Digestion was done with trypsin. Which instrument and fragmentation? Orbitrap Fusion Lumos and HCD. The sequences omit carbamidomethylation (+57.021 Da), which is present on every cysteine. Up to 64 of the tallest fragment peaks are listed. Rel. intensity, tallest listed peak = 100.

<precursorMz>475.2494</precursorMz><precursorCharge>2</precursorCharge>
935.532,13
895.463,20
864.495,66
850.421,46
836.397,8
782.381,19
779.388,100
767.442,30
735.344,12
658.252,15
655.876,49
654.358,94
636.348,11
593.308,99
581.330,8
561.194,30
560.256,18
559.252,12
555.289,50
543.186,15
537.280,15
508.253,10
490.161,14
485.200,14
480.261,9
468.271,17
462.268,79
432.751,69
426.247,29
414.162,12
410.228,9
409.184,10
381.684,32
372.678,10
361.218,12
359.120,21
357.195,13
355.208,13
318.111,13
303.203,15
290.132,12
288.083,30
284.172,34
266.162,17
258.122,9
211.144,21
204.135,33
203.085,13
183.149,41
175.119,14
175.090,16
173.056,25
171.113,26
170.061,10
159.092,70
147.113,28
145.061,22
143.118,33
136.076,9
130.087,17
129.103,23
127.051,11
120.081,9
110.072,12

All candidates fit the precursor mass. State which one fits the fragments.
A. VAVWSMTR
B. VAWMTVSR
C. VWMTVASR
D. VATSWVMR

B fits best.

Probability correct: 0.99
Marked peaks: y1+ = 175.12, y3+ = 361.22, y4+ = 462.27, y5+ = 593.31, y6+ = 779.39, y7+ = 850.42, b2+ = 171.11, b3+ = 357.20, y6-NH3++ = 381.68, a2+ = 143.12, imm(W) = 159.09